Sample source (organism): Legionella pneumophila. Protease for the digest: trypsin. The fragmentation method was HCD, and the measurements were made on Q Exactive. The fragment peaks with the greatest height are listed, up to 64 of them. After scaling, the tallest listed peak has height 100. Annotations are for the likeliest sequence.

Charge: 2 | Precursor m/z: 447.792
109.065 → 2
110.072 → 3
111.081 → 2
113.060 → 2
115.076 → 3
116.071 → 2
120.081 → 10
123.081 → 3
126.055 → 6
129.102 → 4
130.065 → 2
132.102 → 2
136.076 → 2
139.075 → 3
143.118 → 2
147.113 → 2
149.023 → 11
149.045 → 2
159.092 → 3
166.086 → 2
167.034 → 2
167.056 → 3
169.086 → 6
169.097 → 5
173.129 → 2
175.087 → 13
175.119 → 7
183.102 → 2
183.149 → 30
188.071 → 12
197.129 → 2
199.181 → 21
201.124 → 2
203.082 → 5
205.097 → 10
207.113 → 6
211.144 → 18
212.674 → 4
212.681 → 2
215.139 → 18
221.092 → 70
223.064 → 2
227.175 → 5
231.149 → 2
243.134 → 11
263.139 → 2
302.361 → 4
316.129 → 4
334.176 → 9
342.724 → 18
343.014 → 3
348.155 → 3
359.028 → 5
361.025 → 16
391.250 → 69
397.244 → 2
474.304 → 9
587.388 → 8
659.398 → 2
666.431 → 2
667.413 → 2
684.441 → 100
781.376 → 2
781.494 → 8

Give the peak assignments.
175.119 y1
474.304 y4
587.388 y5
684.441 y6
342.724 y6²⁺
781.494 y7
391.250 y7²⁺
211.144 b2
666.431 y6-H2O
667.413 y6-NH3
183.149 a2
173.129 internal LS-CO
201.124 internal LS
397.244 internal PLSV

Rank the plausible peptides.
{"IPPLSVIR": 0.99}

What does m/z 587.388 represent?
m/z: 587.388 | Ion: y5 | Description: the last 5 residues (LSVIR), charge 1+

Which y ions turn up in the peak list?
y1, y4, y5, y6 and y7.